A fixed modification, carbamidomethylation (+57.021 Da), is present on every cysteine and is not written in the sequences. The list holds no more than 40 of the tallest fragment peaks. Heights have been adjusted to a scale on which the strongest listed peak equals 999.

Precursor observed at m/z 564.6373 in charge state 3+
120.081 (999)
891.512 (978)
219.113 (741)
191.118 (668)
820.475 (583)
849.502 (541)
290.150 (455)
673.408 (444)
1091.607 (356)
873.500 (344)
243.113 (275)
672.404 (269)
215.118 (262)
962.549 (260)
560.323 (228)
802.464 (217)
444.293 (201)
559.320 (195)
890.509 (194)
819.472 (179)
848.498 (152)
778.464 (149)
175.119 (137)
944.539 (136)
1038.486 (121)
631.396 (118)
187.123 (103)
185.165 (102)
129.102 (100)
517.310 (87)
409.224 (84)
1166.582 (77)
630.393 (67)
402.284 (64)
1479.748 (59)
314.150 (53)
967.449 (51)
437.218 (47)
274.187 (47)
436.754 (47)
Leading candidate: IVAEIKAQYDDIASR (confidence 0.80) or another sequence or form (confidence 0.20)
Identified fragments: y1 = 175.119; a2 = 185.165; y8 = 967.449; y9 = 1038.486; y10 = 1166.582; y13 = 1479.748

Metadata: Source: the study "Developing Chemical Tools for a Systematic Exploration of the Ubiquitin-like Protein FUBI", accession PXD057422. Taxonomy: Homo sapiens. Conditions of this sample: strain: HEK293T; material: cell lysate pulldown; extract: neutravidin affinity pulldown. Proteolysis: trypsin. The data come from Orbitrap Exploris 480. Peaks come from MaxQuant's processed lists, in which most multiply charged fragments are given as 1+.